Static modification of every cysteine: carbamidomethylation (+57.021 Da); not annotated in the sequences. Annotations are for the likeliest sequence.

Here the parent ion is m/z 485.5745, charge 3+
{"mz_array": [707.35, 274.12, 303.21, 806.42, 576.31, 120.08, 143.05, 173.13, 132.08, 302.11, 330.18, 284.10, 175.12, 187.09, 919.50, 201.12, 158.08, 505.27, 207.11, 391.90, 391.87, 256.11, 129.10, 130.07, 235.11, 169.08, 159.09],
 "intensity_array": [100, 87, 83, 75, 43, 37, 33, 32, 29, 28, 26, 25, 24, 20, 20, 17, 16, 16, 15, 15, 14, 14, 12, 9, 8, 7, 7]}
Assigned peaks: [(175.12, "y1 +R"), (303.21, "y2 +K"), (505.27, "y4 +SD"), (576.31, "y5 +A"), (707.35, "y6 +M"), (806.42, "y7 +V"), (919.50, "y8 +I"), (302.11, "b2 +DW"), (284.10, "b2-18"), (274.12, "a2"), (173.13, "int SI-28"), (201.12, "int SI"), (207.11, "int FS-28"), (235.11, "int FS"), (120.08, "immonium F"), (159.09, "immonium W")]
Sequence: DWFSIVMASDKR (0.99)
Mass error: -0.5 ppm | Cleavages seen: 8 of 11 | Observed mass: 1453.702 Da

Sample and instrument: The sample material stems from Rattus norvegicus. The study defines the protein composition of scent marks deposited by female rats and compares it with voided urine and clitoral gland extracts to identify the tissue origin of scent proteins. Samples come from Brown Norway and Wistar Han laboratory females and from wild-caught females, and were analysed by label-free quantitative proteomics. Experimental condition: method: nanoLC-MS/MS, data-dependent acquisition, label-free. The protein sample was treated with trypsin for digestion.